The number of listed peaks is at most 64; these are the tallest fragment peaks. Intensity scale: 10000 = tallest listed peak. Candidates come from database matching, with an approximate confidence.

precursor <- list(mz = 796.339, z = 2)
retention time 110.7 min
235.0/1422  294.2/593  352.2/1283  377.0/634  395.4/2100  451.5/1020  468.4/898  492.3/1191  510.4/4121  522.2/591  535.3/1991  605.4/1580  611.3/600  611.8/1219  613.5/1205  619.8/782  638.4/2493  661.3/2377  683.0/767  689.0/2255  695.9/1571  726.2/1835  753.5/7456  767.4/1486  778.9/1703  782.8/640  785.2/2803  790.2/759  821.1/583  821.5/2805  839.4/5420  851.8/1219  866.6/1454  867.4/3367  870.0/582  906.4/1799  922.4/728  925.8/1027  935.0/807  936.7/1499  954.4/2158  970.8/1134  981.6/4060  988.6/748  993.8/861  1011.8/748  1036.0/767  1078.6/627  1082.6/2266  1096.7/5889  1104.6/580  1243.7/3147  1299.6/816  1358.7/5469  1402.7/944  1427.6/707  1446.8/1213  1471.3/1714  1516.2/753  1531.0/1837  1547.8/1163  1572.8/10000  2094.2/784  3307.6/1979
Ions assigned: {"y2 +FK": 294.2, "y3 +T": 395.4, "y4 +D": 510.4, "y5 +Q": 638.4, "y6 +D": 753.5, "y7 +I": 866.6, "y8 +D": 981.6, "y9 +D": 1096.7, "y10 +F": 1243.7, "b5": 611.3, "b6 +D": 726.2, "b7 +I": 839.4, "b8 +D": 954.4, "b9 +Q": 1082.6, "y9-H2O": 1078.6, "y10-H2O^2+": 613.5, "b7-H2O": 821.5, "b12-H2O": 1427.6, "a4": 468.4}
Candidate peptides:
  AYNFDDIDQDTFK (near certain)
Theoretical neutral mass: 1590.6838 Da
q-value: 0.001
Neutral mass: 1590.663 Da

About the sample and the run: The biological material was derived from Desulfonema limicola str. Jadebusen. Recorded for this sample: strain: Jadebusen; material: cells; extract: whole-cell urea/thiourea lysate, tryptic in-solution digest (shotgun). Peptides were produced with trypsin as the protease. Mass spectrometer used: Bruker Daltonics amaZon series. Expect fragment mass errors of up to 0.5 m/z.